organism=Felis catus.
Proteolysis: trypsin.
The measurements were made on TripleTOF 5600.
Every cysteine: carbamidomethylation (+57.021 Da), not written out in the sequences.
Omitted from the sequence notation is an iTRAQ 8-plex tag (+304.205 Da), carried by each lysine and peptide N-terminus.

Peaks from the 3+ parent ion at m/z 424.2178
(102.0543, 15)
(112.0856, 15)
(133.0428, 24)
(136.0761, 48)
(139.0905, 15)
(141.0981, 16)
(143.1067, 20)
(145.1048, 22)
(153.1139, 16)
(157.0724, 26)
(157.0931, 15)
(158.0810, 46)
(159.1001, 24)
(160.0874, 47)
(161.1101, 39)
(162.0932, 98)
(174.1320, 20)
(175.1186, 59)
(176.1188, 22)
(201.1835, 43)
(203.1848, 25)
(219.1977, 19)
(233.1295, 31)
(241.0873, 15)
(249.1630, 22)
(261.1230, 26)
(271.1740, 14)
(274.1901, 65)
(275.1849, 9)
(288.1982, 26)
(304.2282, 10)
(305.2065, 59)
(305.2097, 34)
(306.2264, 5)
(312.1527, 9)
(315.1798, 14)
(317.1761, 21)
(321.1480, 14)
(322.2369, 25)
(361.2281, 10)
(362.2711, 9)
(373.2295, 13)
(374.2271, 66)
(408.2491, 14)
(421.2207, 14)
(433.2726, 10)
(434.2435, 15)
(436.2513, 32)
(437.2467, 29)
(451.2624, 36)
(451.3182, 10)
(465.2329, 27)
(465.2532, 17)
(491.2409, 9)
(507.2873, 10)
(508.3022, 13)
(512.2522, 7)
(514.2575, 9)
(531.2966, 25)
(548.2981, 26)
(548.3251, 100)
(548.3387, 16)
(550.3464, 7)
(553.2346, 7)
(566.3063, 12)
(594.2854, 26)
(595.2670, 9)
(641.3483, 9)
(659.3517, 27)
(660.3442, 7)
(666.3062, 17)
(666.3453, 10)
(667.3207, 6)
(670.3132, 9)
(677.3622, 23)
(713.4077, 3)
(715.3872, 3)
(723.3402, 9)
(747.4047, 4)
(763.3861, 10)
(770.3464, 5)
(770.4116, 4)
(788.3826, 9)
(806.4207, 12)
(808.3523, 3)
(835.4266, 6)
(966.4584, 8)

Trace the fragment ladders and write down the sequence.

Precursor m/z 424.2178 at 3+ works out to 1269.632 Da neutral mass.

Reading from the C-terminal end, the y series starts at water plus a proton (19.018):
y1 175.1186: +156.1008 = R
y2 288.1982: +113.0796 = L/I
y3 451.2624: +163.0642 = Y
y4 548.3251: +97.0627 = P
y5 677.3622: +129.0371 = E
Gap from the last y ion to MH+: 593.28 = a gap that could be C(+57.02) + E, after taking off the terminal +304.21

Reading from the N-terminal end, the b series starts at a proton (1.007):
b2 594.2854: +593.2781 = a gap that could be C(+57.02) + E, after taking off the terminal +304.21
b3 723.3402: +129.0548 = E

These steps get as far as [gap 593.2781]EPYLR, leaving the gaps open. Read L as L or I.

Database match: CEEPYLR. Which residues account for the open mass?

593.2781: (itraq8)-C(cam)E, 593.279 by calculation
Its calculated mass is 1269.633 Da, and the precursor gives 1269.632.

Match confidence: confident
Peak identities:
102.05,immonium E
112.09,immonium R-NH3
133.04,immonium C(cam)
136.08,immonium Y
175.12,y1
271.17,y2-NH3
288.20,y2
305.21,whole tag
434.24,y3-NH3
437.25,a1
451.26,y3
531.30,y4-NH3
548.33,y4
594.29,b2
659.35,y5-H2O
660.34,y5-NH3
677.36,y5
723.34,b3
788.38,y6-H2O